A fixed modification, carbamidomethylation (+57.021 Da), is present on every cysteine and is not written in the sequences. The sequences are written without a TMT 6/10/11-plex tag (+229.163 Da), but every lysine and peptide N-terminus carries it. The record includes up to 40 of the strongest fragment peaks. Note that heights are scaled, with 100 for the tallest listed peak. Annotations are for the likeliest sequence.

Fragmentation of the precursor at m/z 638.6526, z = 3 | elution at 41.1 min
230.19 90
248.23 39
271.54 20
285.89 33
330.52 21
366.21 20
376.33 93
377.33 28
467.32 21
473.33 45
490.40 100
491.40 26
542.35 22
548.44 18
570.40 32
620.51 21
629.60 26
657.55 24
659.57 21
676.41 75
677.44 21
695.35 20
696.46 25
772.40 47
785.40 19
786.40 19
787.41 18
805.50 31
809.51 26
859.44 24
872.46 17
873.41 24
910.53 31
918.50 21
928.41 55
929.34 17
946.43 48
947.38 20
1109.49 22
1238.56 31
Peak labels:
| m/z | ion |
|---|---|
| 376.33 | y1 +K |
| 490.40 | y2 +N |
| 676.41 | y3 +W |
| 805.50 | y4 +E |
| 629.60 | y8 2+ |
| 570.40 | b3 +GPW |
| 285.89 | b3 2+ |
| 772.40 | b5 +SD |
| 859.44 | b6 +S |
| 946.43 | b7 +S |
| 1109.49 | b8 +Y |
| 1238.56 | b9 +E |
| 366.21 | b2-H2O |
| 542.35 | a3 |
| 377.33 | y1 M+1 |
| 491.40 | y2 M+1 |
| 677.44 | y3 M+1 |
| 947.38 | b7 M+1 |
Candidate sequences: {"GPWSDSSYEWNK": 0.99}
Mods: only the fixed ones
Precursor error: -0.1 ppm
Observed mass: 1912.936 Da
Order taken from the database: G1-W3

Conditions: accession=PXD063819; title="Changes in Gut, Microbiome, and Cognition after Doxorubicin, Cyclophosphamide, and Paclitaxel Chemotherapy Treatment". The biological material was derived from Mus musculus. Proteolysis was carried out with trypsin. Analysis was carried out on Orbitrap Eclipse. Expect fragment mass errors of up to 0.5 m/z.